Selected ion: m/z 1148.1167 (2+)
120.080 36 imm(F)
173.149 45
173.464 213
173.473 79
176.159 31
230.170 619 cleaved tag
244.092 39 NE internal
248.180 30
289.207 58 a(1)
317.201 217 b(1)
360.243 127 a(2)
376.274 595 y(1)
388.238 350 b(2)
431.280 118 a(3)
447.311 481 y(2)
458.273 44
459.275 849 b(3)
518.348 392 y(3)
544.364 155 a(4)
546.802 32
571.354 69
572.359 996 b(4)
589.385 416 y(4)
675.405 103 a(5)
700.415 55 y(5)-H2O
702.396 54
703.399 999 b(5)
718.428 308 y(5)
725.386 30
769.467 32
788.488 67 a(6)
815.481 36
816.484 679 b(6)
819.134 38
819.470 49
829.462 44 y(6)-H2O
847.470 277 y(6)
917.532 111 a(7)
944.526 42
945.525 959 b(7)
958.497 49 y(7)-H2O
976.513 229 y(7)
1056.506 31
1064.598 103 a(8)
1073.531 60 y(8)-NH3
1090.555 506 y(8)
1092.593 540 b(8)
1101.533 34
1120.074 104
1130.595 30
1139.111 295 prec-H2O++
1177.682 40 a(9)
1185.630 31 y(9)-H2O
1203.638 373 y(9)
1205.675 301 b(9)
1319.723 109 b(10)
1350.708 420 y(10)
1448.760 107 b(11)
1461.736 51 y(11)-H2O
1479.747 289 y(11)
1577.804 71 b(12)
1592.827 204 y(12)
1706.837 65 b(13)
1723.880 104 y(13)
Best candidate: [TMT6plex]-SAALMLEFLNEEEAAAK[TMT6plex]
Conf.: 99%
Elemental formula: C96[13C]8H169N21[15N]2O32S; Theoretical neutral mass: 2294.2234 Da; Explained intensity: 93%; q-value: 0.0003; Source protein: homoisocitrate dehydrogenase (CTHT_0055150, G0SBX6); Residues: 307-323

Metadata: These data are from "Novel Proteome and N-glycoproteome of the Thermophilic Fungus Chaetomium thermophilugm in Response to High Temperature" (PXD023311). Sample origin: Thermochaetoides thermophila. Sample conditions: strain: CGMCC 3.17990; material: mycelium; medium: CCM medium; time: 3 days growth; temperature: 30, 50 and 55 °C mixed in one TMT set; fraction: 13. Peptides were produced with trypsin as the protease. Instrument: Q Exactive Plus (fragmentation by HCD).